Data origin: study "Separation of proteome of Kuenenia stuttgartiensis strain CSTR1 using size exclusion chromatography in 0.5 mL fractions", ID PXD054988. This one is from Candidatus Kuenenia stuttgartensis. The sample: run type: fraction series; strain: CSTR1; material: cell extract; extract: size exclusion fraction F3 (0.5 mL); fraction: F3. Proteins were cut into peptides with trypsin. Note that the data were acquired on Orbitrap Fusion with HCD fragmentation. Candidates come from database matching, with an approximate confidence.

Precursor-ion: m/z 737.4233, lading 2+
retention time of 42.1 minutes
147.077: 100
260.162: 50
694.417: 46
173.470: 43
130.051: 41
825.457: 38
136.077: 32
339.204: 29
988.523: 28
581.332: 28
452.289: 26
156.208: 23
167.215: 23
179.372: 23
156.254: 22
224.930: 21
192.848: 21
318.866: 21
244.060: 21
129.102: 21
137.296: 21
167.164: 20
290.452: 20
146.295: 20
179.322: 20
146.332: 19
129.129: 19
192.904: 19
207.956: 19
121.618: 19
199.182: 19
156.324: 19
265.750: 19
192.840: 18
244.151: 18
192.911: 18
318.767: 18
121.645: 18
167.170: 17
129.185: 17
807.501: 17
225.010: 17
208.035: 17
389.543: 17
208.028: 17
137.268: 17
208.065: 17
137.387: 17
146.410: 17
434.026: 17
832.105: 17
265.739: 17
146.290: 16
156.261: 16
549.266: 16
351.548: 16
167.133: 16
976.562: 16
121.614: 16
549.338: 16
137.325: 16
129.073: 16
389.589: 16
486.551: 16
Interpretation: LLPGALIELMYIQ (70%)
Measured neutral mass: 1472.832 Da
What each peak is:
147.077: 100 <y1>
260.162: 50 <y2>
694.417: 46 <?>
173.470: 43 <?>
130.051: 41 <y1-NH3>
825.457: 38 <?>
136.077: 32 <Y immonium>
339.204: 29 <?>
988.523: 28 <?>
581.332: 28 <?>
452.289: 26 <b5>
156.208: 23 <?>
167.215: 23 <?>
179.372: 23 <?>
156.254: 22 <?>
224.930: 21 <?>
192.848: 21 <?>
318.866: 21 <?>
244.060: 21 <?>
129.102: 21 <?>
137.296: 21 <?>
167.164: 20 <?>
290.452: 20 <?>
146.295: 20 <?>
179.322: 20 <?>
146.332: 19 <?>
129.129: 19 <?>
192.904: 19 <?>
207.956: 19 <?>
121.618: 19 <?>
199.182: 19 <a2>
156.324: 19 <?>
265.750: 19 <?>
192.840: 18 <?>
244.151: 18 <?>
192.911: 18 <?>
318.767: 18 <?>
121.645: 18 <?>
167.170: 17 <?>
129.185: 17 <?>
807.501: 17 <b8>
225.010: 17 <?>
208.035: 17 <?>
389.543: 17 <?>
208.028: 17 <?>
137.268: 17 <?>
208.065: 17 <?>
137.387: 17 <?>
146.410: 17 <?>
434.026: 17 <?>
832.105: 17 <?>
265.739: 17 <?>
146.290: 16 <?>
156.261: 16 <?>
549.266: 16 <?>
351.548: 16 <?>
167.133: 16 <?>
976.562: 16 <?>
121.614: 16 <?>
549.338: 16 <?>
137.325: 16 <?>
129.073: 16 <?>
389.589: 16 <?>
486.551: 16 <?>